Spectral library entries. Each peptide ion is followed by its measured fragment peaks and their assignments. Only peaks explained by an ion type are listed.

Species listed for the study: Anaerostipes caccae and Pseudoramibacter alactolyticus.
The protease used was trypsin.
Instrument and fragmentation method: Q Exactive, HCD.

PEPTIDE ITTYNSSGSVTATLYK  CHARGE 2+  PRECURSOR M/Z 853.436
-----
  1113.585,100.0 <y11>
  1227.622,94.7 <y12>
  1026.546,69.3 <y10>
  298.176,68.3 <b3-H2O>
  939.512,50.6 <y9>
  136.075,44.2 <imm Y>
  696.392,44.0 <y6>
  197.128,42.8 <b2-H2O>
  237.123,36.6 <internal TY-CO>
  1390.687,31.9 <y13>
  187.144,28.9 <a2>
  129.102,27.9 <y1-H2O>
  215.139,27.1 <b2>
  147.112,25.2 <y1>
  265.118,21.8 <internal TY>
  310.176,21.8 <y2>
  278.115,20.9 <internal YN>
  1491.711,20.3 <y14>
  524.310,19.9 <y4>
  882.477,19.1 <y8>
  595.343,19.1 <y5>
  203.102,16.2 <internal TT>
  423.264,15.9 <y3>
-----
Probability: 0.99

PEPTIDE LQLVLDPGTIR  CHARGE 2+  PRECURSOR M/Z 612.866
-----
  658.341,100.0 <y6>
  86.097,54.4 <imm L/I>
  242.150,41.3 <b2>
  771.424,34.9 <y7>
  870.493,24.7 <y8>
  327.239,16.3 <a3>
  355.233,13.3 <b3>
  341.219,11.7 <internal QLV>
  454.302,7.8 <b4>
  640.329,7.4 <y6-H2O>
  426.309,6.6 <a4>
  175.119,4.7 <y1>
-----
Probability: 0.90

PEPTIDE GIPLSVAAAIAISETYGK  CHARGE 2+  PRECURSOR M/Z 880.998
-----
  1194.638,100.0 <y12>
  1123.602,89.3 <y11>
  868.446,78.2 <y8>
  1380.741,63.2 <y14>
  1052.559,61.8 <y10>
  981.526,59.4 <y9>
  684.322,49.1 <y6>
  298.176,45.5 <internal PLS>
  797.402,44.3 <y7>
  183.149,43.6 <internal IP-CO>
  211.144,38.4 <internal IP>
  1293.699,33.6 <y13>
  280.165,24.4 <internal PLS-H2O>
  129.102,23.6 <y1-H2O>
  143.117,22.8 <a2>
  268.166,22.3 <b3>
  468.288,18.0 <b5>
  367.196,17.1 <y3>
  795.946,16.8 <y16(2+)>
  440.289,15.9 <a5>
  136.076,14.8 <imm Y>
  539.318,14.3 <internal PLSVAA>
  450.273,13.5 <b5-H2O>
  369.249,13.3 <internal AIAI>
  327.203,12.9 <internal AAAI>
  185.128,11.8 <internal AI>
  597.290,11.5 <y5>
  201.124,11.0 <internal LS>
  204.135,10.9 <y2>
-----
Probability: 0.99

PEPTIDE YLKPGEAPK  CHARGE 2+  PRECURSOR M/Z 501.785
-----
  129.102,100.0 <y1-H2O>
  598.319,70.4 <y6>
  136.076,45.0 <imm Y>
  249.159,38.5 <a2>
  726.412,24.7 <y7>
  84.081,23.6 <imm K-NH3>
  244.165,22.6 <y2>
  355.160,15.6 <internal PGEA>
  86.097,15.3 <imm L/I>
  70.066,11.5 <imm P>
  483.257,9.1 <y5-H2O>
  315.203,8.8 <y3>
  147.112,7.7 <y1>
  242.186,7.7 <internal LK>
  226.155,7.4 <y2-H2O>
  363.711,6.6 <y7(2+)>
  277.155,6.1 <b2>
  284.123,4.2 <internal PGE>
  759.397,4.0 <b7>
  839.489,3.8 <y8>
  101.108,3.0 <imm K>
  412.220,2.3 <internal KPGE>
  187.071,2.2 <internal GE>
  580.302,2.1 <y6-H2O>
  299.663,1.9 <y6(2+)>
  708.399,1.8 <y7-H2O>
  258.108,1.7 <internal GEA>
  355.198,1.6 <y7-NH3(2+)>
  297.190,1.6 <y3-H2O>
  452.210,1.4 <internal PGEAP>
  155.081,1.4 <internal PG>
-----
Probability: 0.99

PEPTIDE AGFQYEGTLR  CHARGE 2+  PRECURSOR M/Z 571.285
-----
  120.081,100.0 <imm F>
  86.097,91.5 <imm L/I>
  738.377,50.9 <y6>
  136.076,24.6 <imm Y>
  175.119,22.8 <y1>
  575.316,22.2 <y5>
  84.045,20.2 <imm E-H2O>
  101.072,18.1 <a2>
  446.270,18.0 <y4>
  276.135,17.2 <b3>
  849.401,15.7 <y7-NH3>
  424.716,12.4 <y7-H2O(2+)>
  102.055,10.2 <imm E>
  177.102,10.2 <internal GF-CO>
  129.066,7.4 <b2>
  848.416,6.8 <y7-H2O>
  205.097,6.8 <internal GF>
  288.200,6.2 <y2>
-----
Probability: 0.99